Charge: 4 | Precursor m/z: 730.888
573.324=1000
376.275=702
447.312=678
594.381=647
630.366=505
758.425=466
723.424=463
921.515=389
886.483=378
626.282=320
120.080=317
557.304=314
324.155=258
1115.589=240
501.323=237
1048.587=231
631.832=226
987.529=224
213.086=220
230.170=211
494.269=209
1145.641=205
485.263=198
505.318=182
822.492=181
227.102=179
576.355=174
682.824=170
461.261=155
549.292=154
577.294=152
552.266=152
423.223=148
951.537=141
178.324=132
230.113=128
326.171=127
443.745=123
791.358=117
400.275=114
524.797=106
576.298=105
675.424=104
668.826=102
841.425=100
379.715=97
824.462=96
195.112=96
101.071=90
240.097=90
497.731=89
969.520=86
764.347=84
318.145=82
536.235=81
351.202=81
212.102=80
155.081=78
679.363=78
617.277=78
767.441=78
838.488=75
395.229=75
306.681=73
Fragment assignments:
573.324 y8²⁺
376.275 y1
447.312 y2
594.381 y3
630.366 b4
758.425 b5
723.424 y4
886.483 b6
120.080 imm. F
324.155 int(PPE)
1115.589 b8
501.323 b3
1048.587 y7
987.529 b7
213.086 int(PD)
230.170 intact tag
1145.641 y8
822.492 y5
227.102 int(PE)
552.266 int(PPEVE)
423.223 int(LPDP)
951.537 y6
230.113 int(QT)
326.171 int(LPD)
400.275 b2
524.797 y7²⁺
195.112 int(PP)
101.071 imm. Q
969.520 b7-H2O
536.235 int(PDPPE)
212.102 int(QT-H2O)
679.363 y10²⁺
Best candidate: (+229.16)-GLTEQQTQFTSLPDPPEVEFAK(+229.16) [99%]
Calculated mass: 2919.5271 Da; Intensity explained: 66%; Bond coverage: 16 of 21

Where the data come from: Origin (species): Mus musculus. Recorded for this sample: strain: C57BL/6J; material: quadriceps muscle; extract: TiO2 phosphopeptide enrichment (acetyl-lysine flow-through); sex: female; mixed groups: young, aged, aged + Corylin, pooled reference. Proteolysis was carried out with trypsin. For these measurements the instrument was Orbitrap Fusion Lumos.